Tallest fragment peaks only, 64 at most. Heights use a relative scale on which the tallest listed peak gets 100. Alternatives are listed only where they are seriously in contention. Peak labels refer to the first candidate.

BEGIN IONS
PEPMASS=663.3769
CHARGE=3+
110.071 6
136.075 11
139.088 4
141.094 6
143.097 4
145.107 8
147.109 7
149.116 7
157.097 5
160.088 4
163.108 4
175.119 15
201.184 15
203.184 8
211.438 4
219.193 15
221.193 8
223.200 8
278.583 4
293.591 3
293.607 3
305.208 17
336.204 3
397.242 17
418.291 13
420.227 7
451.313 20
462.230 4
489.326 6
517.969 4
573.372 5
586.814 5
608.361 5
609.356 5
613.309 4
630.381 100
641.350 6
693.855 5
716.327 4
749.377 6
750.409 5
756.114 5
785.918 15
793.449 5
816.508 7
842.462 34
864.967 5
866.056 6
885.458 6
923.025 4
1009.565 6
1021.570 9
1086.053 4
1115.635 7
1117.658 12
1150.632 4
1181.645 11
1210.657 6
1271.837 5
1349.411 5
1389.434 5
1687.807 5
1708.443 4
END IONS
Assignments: 175.119 is y1, 397.242 is y4++, 1009.565 is y6, 586.814 is y7++, 693.855 is y9++, 750.409 is y10++, 785.918 is y11++, 418.291 is b1, 489.326 is b2, 816.508 is b5, 136.075 is imm. Y, 305.208 is intact tag
Matches:
  (itraq8)-IALVN(deam)YTDGEK(itraq8)R [0.98]
Mods: an iTRAQ 8-plex tag on the N-terminus, deamidation on N5 and an iTRAQ 8-plex tag on K11
Molecular formula: C74[13C]14H146N22[15N]2O27
Matched intensity: 22%
Backbone bonds with an ion: 7 of 11
From protein: Large ribosomal subunit protein uL2c (rpl2, A0T0I1)
Residues: 91-102
Residues the ladder does not order: V4-N5, T7-D8, G9-K11

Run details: Sample from Phaeodactylum tricornutum. Experimental condition: material: cells. The sample was digested using trypsin. Spectra were acquired on LTQ Orbitrap Velos.